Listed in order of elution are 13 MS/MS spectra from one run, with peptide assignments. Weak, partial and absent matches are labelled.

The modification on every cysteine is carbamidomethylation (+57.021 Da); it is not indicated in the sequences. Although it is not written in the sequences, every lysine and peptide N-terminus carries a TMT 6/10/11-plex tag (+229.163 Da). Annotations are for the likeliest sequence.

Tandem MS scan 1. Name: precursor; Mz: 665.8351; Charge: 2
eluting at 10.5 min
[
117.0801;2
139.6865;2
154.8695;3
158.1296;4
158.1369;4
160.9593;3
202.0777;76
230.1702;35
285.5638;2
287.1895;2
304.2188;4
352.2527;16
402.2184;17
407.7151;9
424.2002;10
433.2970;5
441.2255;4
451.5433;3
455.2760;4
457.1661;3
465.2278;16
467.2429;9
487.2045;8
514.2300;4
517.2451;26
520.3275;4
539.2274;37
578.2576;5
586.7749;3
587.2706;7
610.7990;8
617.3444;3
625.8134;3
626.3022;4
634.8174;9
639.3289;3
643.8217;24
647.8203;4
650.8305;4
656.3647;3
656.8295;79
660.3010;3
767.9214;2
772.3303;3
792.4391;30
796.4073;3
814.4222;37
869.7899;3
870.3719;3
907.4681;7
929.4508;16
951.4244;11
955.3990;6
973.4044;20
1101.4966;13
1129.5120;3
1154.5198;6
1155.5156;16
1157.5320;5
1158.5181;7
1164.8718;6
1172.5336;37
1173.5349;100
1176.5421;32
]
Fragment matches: no assignments
Candidate sequences: no peptide assigned

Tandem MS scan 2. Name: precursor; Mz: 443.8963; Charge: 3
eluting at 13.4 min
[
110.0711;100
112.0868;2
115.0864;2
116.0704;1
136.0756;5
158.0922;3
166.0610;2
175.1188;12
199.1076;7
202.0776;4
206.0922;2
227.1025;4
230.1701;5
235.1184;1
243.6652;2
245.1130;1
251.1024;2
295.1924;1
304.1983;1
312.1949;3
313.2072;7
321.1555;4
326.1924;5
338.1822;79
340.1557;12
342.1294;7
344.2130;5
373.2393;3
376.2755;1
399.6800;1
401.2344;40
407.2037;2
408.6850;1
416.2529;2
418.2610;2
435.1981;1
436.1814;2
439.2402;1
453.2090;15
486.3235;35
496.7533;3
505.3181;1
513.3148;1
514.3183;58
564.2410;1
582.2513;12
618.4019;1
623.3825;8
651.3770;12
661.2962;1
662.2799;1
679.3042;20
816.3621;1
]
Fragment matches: 175.1188 is y1, 338.1822 is y2, 453.2090 is y3, 582.2513 is y4, 679.3042 is y5, 340.1557 is y5^2+, 816.3621 is y6, 408.6850 is y6^2+, 344.2130 is b1, 401.2344 is b2, 514.3183 is b3, 651.3770 is b4, 326.1924 is b4^2+, 439.2402 is b6^2+, 496.7533 is b7^2+, 158.0922 is y1-NH3, 321.1555 is y2-NH3, 435.1981 is y3-H2O, 436.1814 is y3-NH3, 564.2410 is y4-H2O, 661.2962 is y5-H2O, 662.2799 is y5-NH3, 399.6800 is y6-H2O^2+, 373.2393 is a2, 486.3235 is a3, 623.3825 is a4, 199.1076 is int(PE-CO), 227.1025 is int(PE), 235.1184 is int(HP), 342.1294 is int(PEN(+0.98)), 110.0711 is immonium H, 112.0868 is immonium R-NH3, 136.0756 is immonium Y, 230.1701 is tag ion
Candidate sequences:
- NGIHPEN(+0.98)YR (confidence 0.99)
Modifications: deamidation on N7 | Backbone bonds with an ion: 8 of 8

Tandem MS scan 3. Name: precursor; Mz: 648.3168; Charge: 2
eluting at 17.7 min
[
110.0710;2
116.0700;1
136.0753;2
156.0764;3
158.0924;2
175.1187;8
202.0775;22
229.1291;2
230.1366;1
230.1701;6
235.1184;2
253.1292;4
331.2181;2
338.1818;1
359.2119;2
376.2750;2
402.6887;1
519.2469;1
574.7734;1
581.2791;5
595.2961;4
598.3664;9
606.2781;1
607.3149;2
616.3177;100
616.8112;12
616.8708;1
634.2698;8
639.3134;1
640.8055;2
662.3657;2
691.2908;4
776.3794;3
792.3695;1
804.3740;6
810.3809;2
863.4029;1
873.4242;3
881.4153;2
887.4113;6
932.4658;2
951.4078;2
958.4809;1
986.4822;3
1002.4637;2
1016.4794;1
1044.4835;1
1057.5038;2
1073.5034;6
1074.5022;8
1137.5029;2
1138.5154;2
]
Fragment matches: 175.1187 is y1, 662.3657 is y6, 359.2119 is b1, 519.2469 is b2, 634.2698 is b3, 691.2908 is b4, 804.3740 is b5, 951.4078 is b6, 158.0924 is y1-NH3, 229.1291 is y2-NH3, 598.3664 is y6-CH4SO, 873.4242 is y8-CH4SO, 887.4113 is b6-CH4SO, 986.4822 is b7-CH4SO, 331.2181 is a1, 606.2781 is a3, 776.3794 is a5, 616.3177 is p-CH4SO^2+, 639.3134 is p-H2O^2+, 230.1701 is tag ion
Candidate sequences:
- ECDGLM(+15.99)VAR (confidence 0.99)
Modifications: oxidation on M6 | Backbone bonds with an ion: 7 of 8

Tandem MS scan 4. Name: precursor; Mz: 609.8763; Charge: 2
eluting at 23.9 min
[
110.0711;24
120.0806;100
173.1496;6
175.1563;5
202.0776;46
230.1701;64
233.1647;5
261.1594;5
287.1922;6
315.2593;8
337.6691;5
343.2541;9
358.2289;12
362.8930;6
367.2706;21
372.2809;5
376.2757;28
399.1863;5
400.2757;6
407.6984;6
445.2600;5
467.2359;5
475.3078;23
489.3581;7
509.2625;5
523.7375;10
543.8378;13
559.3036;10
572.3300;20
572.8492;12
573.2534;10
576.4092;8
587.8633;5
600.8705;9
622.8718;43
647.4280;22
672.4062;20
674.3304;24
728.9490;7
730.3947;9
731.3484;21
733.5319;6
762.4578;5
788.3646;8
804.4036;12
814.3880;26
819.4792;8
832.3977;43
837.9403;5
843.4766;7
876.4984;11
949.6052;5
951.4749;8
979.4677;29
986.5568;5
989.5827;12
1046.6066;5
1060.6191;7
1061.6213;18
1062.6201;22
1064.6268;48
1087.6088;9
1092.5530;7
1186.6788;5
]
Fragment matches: 376.2757 is y1, 489.3581 is y2, 647.4280 is y4, 762.4578 is y5, 819.4792 is y6, 287.1922 is b1, 400.2757 is b2, 572.3300 is b4, 730.3947 is b6, 843.4766 is b7, 372.2809 is a2, 600.8705 is p-H2O^2+, 230.1701 is tag ion
Candidate sequences:
- GLGDGTIK (confidence 0.75)

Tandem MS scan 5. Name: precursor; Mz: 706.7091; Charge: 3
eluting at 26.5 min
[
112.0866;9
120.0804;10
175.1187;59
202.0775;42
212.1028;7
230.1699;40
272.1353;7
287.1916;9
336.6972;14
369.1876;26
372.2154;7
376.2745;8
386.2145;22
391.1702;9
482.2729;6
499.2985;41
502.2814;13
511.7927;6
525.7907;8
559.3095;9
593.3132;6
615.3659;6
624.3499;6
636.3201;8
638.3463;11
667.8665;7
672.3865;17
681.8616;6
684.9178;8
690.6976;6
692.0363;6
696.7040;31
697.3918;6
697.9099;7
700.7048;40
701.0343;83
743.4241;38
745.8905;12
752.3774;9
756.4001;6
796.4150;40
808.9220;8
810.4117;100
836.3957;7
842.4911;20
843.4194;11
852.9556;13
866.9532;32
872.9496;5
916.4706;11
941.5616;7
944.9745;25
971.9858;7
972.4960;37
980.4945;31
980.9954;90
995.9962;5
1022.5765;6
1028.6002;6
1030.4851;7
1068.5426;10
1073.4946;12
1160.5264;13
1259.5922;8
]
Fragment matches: no assignments
Candidate sequences: unassigned

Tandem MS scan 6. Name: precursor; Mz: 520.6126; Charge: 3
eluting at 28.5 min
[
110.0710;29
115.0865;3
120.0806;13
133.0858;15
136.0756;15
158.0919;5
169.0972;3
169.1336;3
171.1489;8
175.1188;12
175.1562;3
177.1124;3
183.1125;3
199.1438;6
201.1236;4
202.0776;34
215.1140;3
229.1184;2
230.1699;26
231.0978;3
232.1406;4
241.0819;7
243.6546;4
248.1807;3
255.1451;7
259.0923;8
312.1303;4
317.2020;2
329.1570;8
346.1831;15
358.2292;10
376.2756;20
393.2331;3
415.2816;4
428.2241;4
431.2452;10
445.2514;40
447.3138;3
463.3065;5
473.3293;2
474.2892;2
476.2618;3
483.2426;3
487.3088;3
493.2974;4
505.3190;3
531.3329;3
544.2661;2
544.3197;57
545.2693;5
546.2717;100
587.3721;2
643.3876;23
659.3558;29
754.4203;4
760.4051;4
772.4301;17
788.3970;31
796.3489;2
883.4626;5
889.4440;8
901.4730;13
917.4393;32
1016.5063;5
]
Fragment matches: 175.1188 is y1, 232.1406 is y2, 346.1831 is y3, 445.2514 is y4, 544.3197 is y5, 643.3876 is y6, 772.4301 is y7, 901.4730 is y8, 317.2020 is b1, 431.2452 is b2, 546.2717 is b3, 659.3558 is b4, 788.3970 is b5, 917.4393 is b6, 1016.5063 is b7, 158.0919 is y1-NH3, 215.1140 is y2-NH3, 329.1570 is y3-NH3, 428.2241 is y4-NH3, 754.4203 is y7-H2O, 883.4626 is y8-H2O, 760.4051 is a5, 889.4440 is a6, 171.1489 is int(VV-CO), 199.1438 is int(VV), 201.1236 is int(N(+0.98)I-CO), 229.1184 is int(N(+0.98)I), 231.0978 is int(EE-CO), 241.0819 is int(EE-H2O), 259.0923 is int(EE), 230.1699 is tag ion
Candidate sequences:
- SNN(+0.98)IEEVVVNGR (confidence 0.95)
Modifications: deamidation on N3 | Backbone bonds with an ion: 11 of 11 | Source protein: TonB-dependent siderophore receptor (EG352_14380, A0AAD0YV23)

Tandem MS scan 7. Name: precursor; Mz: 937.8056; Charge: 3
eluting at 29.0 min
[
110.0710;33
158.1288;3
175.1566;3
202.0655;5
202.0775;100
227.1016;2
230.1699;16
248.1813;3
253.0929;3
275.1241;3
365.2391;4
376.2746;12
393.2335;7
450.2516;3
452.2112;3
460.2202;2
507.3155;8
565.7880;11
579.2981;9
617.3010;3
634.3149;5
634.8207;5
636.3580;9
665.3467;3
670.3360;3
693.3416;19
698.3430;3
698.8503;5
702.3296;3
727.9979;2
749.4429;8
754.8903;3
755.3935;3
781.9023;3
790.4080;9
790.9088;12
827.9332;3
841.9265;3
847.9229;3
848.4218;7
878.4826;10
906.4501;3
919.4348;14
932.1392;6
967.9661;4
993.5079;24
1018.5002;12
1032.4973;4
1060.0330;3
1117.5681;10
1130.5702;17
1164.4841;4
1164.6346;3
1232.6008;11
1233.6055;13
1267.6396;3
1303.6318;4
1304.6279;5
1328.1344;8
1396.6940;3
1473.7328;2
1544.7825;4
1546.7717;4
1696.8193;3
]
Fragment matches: 376.2746 is y1, 507.3155 is y2, 636.3580 is y3, 749.4429 is y4, 878.4826 is y5, 993.5079 is y6, 1130.5702 is y7, 565.7880 is y7^2+, 1267.6396 is y8, 634.3149 is y8^2+, 698.3430 is y10^2+, 754.8903 is y11^2+, 847.9229 is y13^2+, 1060.0330 is y17^2+, 393.2335 is b1, 450.2516 is b2, 579.2981 is b3, 693.3416 is b4, 919.4348 is b6, 1018.5002 is b7, 1117.5681 is b8, 1232.6008 is b9, 1303.6318 is b10, 1473.7328 is b12, 1544.7825 is b13, 781.9023 is y12-NH3^2+, 365.2391 is a1, 665.3467 is a4, 932.1392 is p-NH3^3+, 227.1016 is int(PE), 253.0929 is int(HD), 275.1241 is int(HH), 110.0710 is immonium H, 230.1699 is tag ion, 634.8207 is y8^2+ isotope, 698.8503 is y10^2+ isotope, 755.3935 is y11^2+ isotope, 1233.6055 is b9 isotope, 1304.6279 is b10 isotope
Candidate sequences:
- YGENPEVVN(+0.98)AIGAHHDEIEMK (confidence 0.99)
Modifications: deamidation on N9 | Backbone bonds with an ion: 19 of 20 | Source protein: Ribonuclease Y (rny, A0A411DLU8)

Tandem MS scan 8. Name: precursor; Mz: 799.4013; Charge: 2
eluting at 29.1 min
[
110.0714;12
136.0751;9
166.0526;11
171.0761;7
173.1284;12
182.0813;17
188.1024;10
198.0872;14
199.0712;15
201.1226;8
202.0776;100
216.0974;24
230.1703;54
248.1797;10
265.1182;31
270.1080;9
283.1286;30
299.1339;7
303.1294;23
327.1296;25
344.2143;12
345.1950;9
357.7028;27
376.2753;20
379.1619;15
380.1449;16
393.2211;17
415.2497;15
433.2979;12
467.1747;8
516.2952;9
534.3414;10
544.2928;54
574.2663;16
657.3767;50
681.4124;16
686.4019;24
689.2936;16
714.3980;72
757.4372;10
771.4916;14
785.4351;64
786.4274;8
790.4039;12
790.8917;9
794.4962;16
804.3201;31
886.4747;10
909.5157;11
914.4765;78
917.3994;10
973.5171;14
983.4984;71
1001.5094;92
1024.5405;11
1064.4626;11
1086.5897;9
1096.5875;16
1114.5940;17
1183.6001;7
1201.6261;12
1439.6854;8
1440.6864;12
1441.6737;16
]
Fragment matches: 376.2753 is y1, 433.2979 is y2, 534.3414 is y3, 681.4124 is y4, 794.4962 is y5, 909.5157 is y6, 1024.5405 is y7, 345.1950 is b1, 574.2663 is b3, 689.2936 is b4, 804.3201 is b5, 917.3994 is b6, 1064.4626 is b7, 790.4039 is p-H2O^2+, 790.8917 is p-NH3^2+, 230.1703 is tag ion
Candidate sequences:
- DNDDDIFTGK (confidence 0.90)
Modifications: only the fixed ones | Backbone bonds with an ion: 8 of 9

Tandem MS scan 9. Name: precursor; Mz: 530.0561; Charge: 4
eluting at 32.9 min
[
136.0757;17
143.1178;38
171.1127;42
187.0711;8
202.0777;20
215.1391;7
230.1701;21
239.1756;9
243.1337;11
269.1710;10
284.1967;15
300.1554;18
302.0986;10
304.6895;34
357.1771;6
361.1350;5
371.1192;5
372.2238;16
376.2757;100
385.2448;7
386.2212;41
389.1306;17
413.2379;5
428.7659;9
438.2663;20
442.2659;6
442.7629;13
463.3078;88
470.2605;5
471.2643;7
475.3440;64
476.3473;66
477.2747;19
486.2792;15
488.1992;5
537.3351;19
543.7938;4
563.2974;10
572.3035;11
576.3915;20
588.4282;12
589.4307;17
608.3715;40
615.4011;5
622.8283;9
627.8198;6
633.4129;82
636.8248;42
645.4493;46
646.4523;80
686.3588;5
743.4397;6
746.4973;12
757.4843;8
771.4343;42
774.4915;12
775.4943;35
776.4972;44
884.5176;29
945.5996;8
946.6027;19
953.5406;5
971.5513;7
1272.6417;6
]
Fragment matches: 376.2757 is y1, 463.3078 is y2, 576.3915 is y3, 633.4129 is y4, 746.4973 is y5, 438.2663 is b2, 537.3351 is b3, 269.1710 is b3^2+, 608.3715 is b4, 304.6895 is b4^2+, 771.4343 is b5, 386.2212 is b5^2+, 884.5176 is b6, 442.7629 is b6^2+, 971.5513 is b7, 486.2792 is b7^2+, 543.7938 is b8^2+, 572.3035 is b9^2+, 1272.6417 is b10, 636.8248 is b10^2+, 686.3588 is b11^2+, 615.4011 is y4-H2O, 953.5406 is b7-H2O, 477.2747 is b7-H2O^2+, 563.2974 is b9-H2O^2+, 627.8198 is b10-H2O^2+, 743.4397 is a5, 143.1178 is int(VA-CO), 171.1127 is int(VA), 187.0711 is int(GE), 284.1967 is int(IGL), 302.0986 is int(N(+0.98)GE), 389.1306 is int(SN(+0.98)GE), 136.0757 is immonium Y, 230.1701 is tag ion
Candidate sequences:
- AHVAYISN(+0.98)GEVIGLSK (confidence 0.98)
Modifications: deamidation on N8 | Backbone bonds with an ion: 14 of 15

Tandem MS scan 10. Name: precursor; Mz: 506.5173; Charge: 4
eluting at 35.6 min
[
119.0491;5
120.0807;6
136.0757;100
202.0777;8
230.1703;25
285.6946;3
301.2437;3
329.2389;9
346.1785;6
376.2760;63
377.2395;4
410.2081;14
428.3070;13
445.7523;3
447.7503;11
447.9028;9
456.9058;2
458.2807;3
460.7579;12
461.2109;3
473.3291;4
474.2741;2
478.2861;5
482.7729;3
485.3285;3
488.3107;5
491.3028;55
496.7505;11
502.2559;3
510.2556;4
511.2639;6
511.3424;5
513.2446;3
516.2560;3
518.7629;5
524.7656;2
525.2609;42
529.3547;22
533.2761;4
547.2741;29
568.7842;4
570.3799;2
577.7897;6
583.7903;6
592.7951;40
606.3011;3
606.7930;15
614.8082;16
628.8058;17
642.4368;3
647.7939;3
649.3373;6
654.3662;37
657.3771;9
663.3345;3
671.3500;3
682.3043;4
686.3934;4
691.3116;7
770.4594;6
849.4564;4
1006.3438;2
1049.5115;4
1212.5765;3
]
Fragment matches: 376.2760 is y1, 491.3028 is y2, 654.3662 is y3, 647.7939 is y9^2+, 691.3116 is y10^2+, 329.2389 is b1, 428.3070 is b2, 529.3547 is b3, 642.4368 is b4, 474.2741 is y2-NH3, 682.3043 is y10-H2O^2+, 511.3424 is b3-H2O, 301.2437 is a1, 502.2559 is p-NH3^4+, 136.0757 is immonium Y, 230.1703 is tag ion
Candidate sequences:
- VVTISGPDGYIYDK with a calcium ion in place of two protons (+37.947 Da); the site is not settled (confidence 0.90)

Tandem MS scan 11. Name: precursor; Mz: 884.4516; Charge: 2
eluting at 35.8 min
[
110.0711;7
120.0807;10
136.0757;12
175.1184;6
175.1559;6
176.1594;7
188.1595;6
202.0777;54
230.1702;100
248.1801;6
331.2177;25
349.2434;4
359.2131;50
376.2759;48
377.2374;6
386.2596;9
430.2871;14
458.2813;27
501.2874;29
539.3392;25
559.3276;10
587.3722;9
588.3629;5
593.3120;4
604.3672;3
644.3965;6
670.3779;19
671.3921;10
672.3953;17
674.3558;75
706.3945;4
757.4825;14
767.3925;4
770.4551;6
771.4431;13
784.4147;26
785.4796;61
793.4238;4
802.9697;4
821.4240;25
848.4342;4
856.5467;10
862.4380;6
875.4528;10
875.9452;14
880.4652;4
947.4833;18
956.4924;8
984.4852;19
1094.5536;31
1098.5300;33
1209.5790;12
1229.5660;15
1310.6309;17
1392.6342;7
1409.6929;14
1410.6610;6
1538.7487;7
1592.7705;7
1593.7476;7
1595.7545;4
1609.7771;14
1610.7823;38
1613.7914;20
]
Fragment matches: 376.2759 is y1, 539.3392 is y2, 670.3779 is y3, 784.4147 is y4, 947.4833 is y5, 1094.5536 is y6, 1209.5790 is y7, 1310.6309 is y8, 1409.6929 is y9, 359.2131 is b1, 458.2813 is b2, 559.3276 is b3, 674.3558 is b4, 821.4240 is b5, 984.4852 is b6, 1098.5300 is b7, 1229.5660 is b8, 1392.6342 is b9, 767.3925 is y4-NH3, 331.2177 is a1, 430.2871 is a2, 793.4238 is a5, 956.4924 is a6, 875.4528 is p-H2O^2+, 875.9452 is p-NH3^2+, 120.0807 is immonium F, 136.0757 is immonium Y, 230.1702 is tag ion
Candidate sequences:
- EVTDFYNMYK (confidence 0.99)
Modifications: only the fixed ones | Backbone bonds with an ion: 9 of 9 | Source protein: Peptidylprolyl isomerase (EU348_16520, A0A411DQT4)

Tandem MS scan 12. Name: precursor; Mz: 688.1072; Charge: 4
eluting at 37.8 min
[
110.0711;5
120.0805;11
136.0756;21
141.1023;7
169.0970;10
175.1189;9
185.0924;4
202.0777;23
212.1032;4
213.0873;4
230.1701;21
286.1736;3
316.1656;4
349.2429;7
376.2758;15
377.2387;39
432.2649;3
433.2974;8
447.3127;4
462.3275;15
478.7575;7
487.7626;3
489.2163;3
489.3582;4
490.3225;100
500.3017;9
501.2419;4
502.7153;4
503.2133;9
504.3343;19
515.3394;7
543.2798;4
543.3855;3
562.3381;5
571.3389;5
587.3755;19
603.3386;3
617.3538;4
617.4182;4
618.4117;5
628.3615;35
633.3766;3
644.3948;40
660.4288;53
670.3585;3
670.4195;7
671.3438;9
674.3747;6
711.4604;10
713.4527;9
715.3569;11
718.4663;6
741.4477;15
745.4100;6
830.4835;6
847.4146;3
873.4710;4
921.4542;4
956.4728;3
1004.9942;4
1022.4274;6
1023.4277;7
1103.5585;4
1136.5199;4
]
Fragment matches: 376.2758 is y1, 433.2974 is y2, 562.3381 is y3, 633.3766 is y4, 715.3569 is y12^2+, 847.4146 is y14^2+, 956.4728 is y16^2+, 1004.9942 is y17^2+, 500.3017 is b3, 571.3389 is b4, 628.3615 is b5, 741.4477 is b6, 713.4527 is a6, 316.1656 is int(PAF), 120.0805 is immonium F, 136.0756 is immonium Y, 230.1701 is tag ion
Candidate sequences:
- AAQAGIPAFYTPAGYGTEVAEGK with a sodium ion in place of a proton (+21.982 Da); the site is not settled (confidence 0.90)
Source protein: CoA transferase subunit A (EU348_08690, A0A411DLU1)

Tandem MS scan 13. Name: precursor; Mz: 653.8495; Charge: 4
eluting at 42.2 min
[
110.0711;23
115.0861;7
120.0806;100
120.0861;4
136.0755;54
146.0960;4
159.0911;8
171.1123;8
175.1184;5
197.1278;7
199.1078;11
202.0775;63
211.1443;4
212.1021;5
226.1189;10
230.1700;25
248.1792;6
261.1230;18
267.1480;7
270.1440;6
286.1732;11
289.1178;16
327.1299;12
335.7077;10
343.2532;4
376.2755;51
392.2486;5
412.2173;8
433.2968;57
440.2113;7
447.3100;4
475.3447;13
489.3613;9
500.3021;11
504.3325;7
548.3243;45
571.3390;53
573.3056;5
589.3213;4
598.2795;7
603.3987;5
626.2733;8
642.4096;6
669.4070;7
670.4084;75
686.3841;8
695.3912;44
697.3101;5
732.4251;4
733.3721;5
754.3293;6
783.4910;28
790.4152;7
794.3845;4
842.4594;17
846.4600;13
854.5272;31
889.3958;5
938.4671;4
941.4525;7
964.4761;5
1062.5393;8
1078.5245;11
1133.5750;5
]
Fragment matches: 376.2755 is y1, 433.2968 is y2, 548.3243 is y3, 695.3912 is y4, 842.4594 is y5, 1062.5393 is y7, 1133.5750 is y8, 500.3021 is b3, 571.3390 is b4, 670.4084 is b5, 783.4910 is b6, 854.5272 is b7, 794.3845 is y13-NH3^2+, 642.4096 is a5, 171.1123 is int(VA), 226.1189 is int(APG), 327.1299 is int(PGN(+0.98)G), 440.2113 is int(PGN(+0.98)GL), 120.0806 is immonium F, 136.0755 is immonium Y, 230.1700 is tag ion
Candidate sequences:
- GNVAVLAPGN(+0.98)GLGEAGYFFDGK (confidence 0.90)
Modifications: deamidation on N10 | Backbone bonds with an ion: 12 of 21 | Source protein: Glucokinase (EU348_16205, A0A411DQJ4)

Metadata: Source species: Chryseobacterium sp. P567. Sample conditions: strain: WX1; material: cells; time: 24 h; medium: doxycycline degradation medium. Digestion enzyme: trypsin. Acquired on Orbitrap Exploris 480 with HCD.